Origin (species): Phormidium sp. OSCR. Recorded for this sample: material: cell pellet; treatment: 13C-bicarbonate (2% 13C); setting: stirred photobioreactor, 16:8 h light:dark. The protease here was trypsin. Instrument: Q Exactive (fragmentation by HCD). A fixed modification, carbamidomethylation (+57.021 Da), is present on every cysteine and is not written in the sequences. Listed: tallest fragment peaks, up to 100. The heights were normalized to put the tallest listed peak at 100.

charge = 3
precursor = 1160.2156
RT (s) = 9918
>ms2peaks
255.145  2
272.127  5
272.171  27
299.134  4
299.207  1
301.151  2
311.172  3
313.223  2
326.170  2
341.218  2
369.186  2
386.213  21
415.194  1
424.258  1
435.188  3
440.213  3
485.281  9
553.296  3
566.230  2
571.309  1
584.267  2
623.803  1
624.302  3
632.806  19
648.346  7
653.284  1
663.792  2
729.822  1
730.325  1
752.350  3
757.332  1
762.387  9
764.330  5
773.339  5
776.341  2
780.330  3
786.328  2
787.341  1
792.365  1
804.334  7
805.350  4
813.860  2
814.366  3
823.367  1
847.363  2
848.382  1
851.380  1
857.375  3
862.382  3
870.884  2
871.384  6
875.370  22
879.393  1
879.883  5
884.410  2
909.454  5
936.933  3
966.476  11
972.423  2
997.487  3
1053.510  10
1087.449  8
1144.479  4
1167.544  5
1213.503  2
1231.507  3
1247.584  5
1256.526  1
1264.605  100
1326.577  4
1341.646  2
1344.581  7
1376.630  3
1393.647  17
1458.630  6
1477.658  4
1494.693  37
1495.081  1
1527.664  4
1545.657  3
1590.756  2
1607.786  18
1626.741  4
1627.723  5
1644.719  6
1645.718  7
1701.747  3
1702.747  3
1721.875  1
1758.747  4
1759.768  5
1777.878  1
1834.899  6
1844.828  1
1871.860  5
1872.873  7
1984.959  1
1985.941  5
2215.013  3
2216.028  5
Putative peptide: AAEYMTHAPN(+0.98)GSINSVGGIITEPNSGFNYVNPR, probability 99%
Modified residues: deamidation on N10 | Chemical formula: C151H228N42O51S | Monoisotopic mass: 3477.6259 Da | Error: -0.3 ppm | Matched intensity: 89% | Observed mass: 3477.625 Da
Peak labels:
m/z 272.17: y2
m/z 386.21: y3
m/z 485.28: y4
m/z 648.35: y5
m/z 762.39: y6
m/z 909.45: y7
m/z 966.48: y8
m/z 1053.51: y9
m/z 1167.54: y10
m/z 1264.61: y11
m/z 632.81: y11^2
m/z 1393.65: y12
m/z 1494.69: y13
m/z 1607.79: y14
m/z 1777.88: y16
m/z 1834.90: y17
m/z 272.13: b3
m/z 435.19: b4
m/z 566.23: b5
m/z 804.33: b7
m/z 875.37: b8
m/z 972.42: b9
m/z 1087.45: b10
m/z 1144.48: b11
m/z 1231.51: b12
m/z 1344.58: b13
m/z 1458.63: b14
m/z 729.82: b14^2
m/z 1545.66: b15
m/z 773.34: b15^2
m/z 1644.72: b16
m/z 1701.75: b17
m/z 851.38: b17^2
m/z 1758.75: b18
m/z 879.88: b18^2
m/z 1871.86: b19
m/z 1984.96: b20
m/z 2215.01: b22
m/z 255.15: y2-NH3
m/z 369.19: y3-NH3
m/z 1247.58: y11-NH3
m/z 623.80: y11-H2O^2
m/z 624.30: y11-NH3^2
m/z 1376.63: y12-NH3
m/z 1477.66: y13-NH3
m/z 1590.76: y14-NH3
m/z 786.33: b7-H2O
m/z 1213.50: b12-H2O
m/z 1326.58: b13-H2O
m/z 663.79: b13-H2O^2
m/z 1527.66: b15-H2O
m/z 764.33: b15-H2O^2
m/z 1626.74: b16-H2O
m/z 1627.72: b16-NH3
m/z 813.86: b16-H2O^2
m/z 814.37: b16-NH3^2
m/z 870.88: b18-H2O^2
m/z 871.38: b18-NH3^2
m/z 776.34: a7
m/z 299.13: int PNS
m/z 301.15: int NSV
m/z 311.17: int VNP
m/z 341.22: int GGII
m/z 584.27: int PN(+0.98)GSIN
m/z 730.33: b14^2 isotope
m/z 1645.72: b16 isotope
m/z 1702.75: b17 isotope
m/z 1872.87: b19 isotope
m/z 2216.03: b22 isotope